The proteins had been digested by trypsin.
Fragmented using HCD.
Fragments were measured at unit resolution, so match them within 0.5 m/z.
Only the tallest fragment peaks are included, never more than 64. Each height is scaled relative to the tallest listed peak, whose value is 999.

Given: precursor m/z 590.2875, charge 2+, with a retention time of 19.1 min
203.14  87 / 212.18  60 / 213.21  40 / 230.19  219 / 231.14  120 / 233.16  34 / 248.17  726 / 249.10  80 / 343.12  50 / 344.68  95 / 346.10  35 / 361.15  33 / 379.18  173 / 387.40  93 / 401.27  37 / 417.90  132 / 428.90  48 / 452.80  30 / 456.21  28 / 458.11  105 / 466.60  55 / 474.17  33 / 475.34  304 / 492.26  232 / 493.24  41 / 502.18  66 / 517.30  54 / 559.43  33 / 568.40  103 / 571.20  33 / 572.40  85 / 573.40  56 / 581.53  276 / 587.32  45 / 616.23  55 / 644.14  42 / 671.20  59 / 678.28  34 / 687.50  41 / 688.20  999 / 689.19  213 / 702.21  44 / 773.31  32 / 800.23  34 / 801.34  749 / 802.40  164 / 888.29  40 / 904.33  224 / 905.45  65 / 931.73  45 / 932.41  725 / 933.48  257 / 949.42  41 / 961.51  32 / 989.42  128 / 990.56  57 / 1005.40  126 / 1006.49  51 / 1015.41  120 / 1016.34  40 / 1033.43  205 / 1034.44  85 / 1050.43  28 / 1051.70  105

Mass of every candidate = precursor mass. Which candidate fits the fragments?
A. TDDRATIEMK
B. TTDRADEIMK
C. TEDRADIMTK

Best fit: C

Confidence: 99%
Annotation:
ion	m/z
y2 +TK	248.17
y3 +M	379.18
y4 +I	492.26
y6 +AD	678.28
y7++ +R	417.90
y8 +D	949.42
y8++	475.34
b3 +TED	346.10
b4 +R	502.18
b6 +AD	688.20
b6++	344.68
b7 +I	801.34
b8 +M	932.41
b9 +T	1033.43
y2-H2O	230.19
y3-H2O	361.15
b6-NH3	671.20
b9-H2O	1015.41
a2	203.14
a9	1005.40
prec-H2O++	581.53
y4 isotope	493.24
b6 isotope	689.19
b7 isotope	802.40
b8 isotope	933.48
b9 isotope	1034.44